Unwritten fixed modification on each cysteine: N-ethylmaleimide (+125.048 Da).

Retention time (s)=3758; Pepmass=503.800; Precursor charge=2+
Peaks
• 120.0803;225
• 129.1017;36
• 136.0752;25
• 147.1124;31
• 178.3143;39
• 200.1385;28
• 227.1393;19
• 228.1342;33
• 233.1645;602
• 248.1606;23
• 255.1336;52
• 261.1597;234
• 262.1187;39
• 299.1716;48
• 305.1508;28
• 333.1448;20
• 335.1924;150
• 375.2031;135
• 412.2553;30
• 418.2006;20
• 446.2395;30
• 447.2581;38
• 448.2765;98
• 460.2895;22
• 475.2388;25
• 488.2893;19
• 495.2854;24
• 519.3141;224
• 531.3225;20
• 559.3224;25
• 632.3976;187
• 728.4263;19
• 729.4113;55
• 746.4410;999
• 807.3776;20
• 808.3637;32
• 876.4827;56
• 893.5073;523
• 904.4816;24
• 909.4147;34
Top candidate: IFNLAISTK - 0.99
Formula: C47H79N11O13 | Monoisotopic mass: 1005.5859 Da | Cleavages seen: 8 of 8 | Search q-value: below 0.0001 | Taxon: Rhodotorula toruloides | Measured neutral mass: 1005.585 Da | Order taken from the database: none
Peak identities: {"746.4410": "y7", "233.1645": "a2", "893.5073": "y8", "261.1597": "b2", "120.0803": "immonium F", "519.3141": "y5", "632.3976": "y6", "335.1924": "y3", "375.2031": "b3", "448.2765": "y4", "876.4827": "y8-NH3", "729.4113": "y7-NH3", "299.1716": "internal NLA", "262.1187": "internal FN", "447.2581": "y8^2", "129.1017": "y1-H2O", "228.1342": "internal NL", "147.1124": "y1", "446.2395": "internal FNLA", "412.2553": "internal NLAI", "200.1385": "internal NL-CO", "559.3224": "b5", "495.2854": "parent-NH3^2", "248.1606": "y2", "460.2895": "a4", "728.4263": "y7-H2O", "488.2893": "b4"}

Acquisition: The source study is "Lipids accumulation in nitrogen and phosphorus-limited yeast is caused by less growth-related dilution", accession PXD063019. The study's record names Yarrowia lipolytica and Rhodotorula toruloides. Digest: trypsin. The experiment used HCD for fragmentation.